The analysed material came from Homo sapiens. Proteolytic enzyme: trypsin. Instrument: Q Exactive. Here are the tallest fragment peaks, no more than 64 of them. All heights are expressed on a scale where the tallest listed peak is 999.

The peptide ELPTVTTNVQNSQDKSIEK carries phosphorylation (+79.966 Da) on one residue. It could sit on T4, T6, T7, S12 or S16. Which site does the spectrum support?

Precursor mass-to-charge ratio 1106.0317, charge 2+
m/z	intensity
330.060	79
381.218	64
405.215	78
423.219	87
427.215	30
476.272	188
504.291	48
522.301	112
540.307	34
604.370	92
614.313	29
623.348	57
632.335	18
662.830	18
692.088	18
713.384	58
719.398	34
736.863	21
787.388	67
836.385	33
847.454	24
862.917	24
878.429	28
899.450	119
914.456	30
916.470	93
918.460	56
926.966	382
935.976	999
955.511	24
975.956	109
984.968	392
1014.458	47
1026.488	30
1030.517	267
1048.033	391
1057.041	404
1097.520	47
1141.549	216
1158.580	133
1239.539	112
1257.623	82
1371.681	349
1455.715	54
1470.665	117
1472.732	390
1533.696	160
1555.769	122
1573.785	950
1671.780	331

Site: S12. Peptide: ELPTVTTNVQNS(+79.97)QDKSIEK. The signal assigned to y_4+ at 476.272, y_5+ at 604.370 and y_6+ at 719.398 is compatible with S12 and not with S16. A fit to b_9+ at 955.511 and y_8+ at 1014.458 is obtained with S12 and not with T7. Supporting ion data: b_9+ at 955.511 and y_8+ at 1014.458. Fit: S12, not T6.

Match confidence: very strong
Explained peaks:
935.98,y_17-H3PO4++
1573.79,y_14-H3PO4+
1057.04,p-H3PO4++
984.97,y_17++
1472.73,y_13-H3PO4+
1371.68,y_12-H3PO4+
1671.78,y_14+
1030.52,y_9-H3PO4+
476.27,y_4+
1158.58,y_10-H3PO4+
522.30,b_5-H2O+
1239.54,y_10-NH3+
975.96,y_17-H2O++
916.47,y_8-H3PO4+
604.37,y_5+
423.22,b_4-H2O+
787.39,y_14-H3PO4++
623.35,b_6-H2O+
1097.52,p-NH3++
1014.46,y_8+
719.40,y_6+
540.31,b_5+
836.39,y_14++
614.31,internal-PTVTTN
862.92,b_16-H3PO4++
847.45,y_7+
955.51,b_9+
736.86,y_13-H3PO4++